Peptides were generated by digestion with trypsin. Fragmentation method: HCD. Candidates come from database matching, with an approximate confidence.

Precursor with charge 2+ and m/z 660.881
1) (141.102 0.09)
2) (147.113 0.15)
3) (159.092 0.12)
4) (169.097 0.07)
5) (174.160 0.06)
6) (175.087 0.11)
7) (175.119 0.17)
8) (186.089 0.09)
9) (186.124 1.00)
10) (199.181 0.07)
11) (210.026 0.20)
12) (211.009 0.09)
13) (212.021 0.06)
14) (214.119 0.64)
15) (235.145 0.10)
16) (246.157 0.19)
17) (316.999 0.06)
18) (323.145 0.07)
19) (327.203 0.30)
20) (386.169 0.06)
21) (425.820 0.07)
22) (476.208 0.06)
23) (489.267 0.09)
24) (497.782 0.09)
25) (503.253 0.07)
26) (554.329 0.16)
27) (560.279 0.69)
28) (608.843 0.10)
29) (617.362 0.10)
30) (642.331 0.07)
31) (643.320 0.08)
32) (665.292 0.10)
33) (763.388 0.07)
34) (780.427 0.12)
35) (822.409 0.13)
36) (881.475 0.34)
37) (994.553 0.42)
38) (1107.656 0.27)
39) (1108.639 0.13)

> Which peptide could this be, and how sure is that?
NVILTYKDNLK
Certainty: very high

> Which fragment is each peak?
147.113: y1
186.124: a2
214.119: b2
327.203: b3
489.267: y4
497.782: y8²⁺
554.329: y9²⁺
617.362: y5
780.427: y6
881.475: y7
994.553: y8
1107.656: y9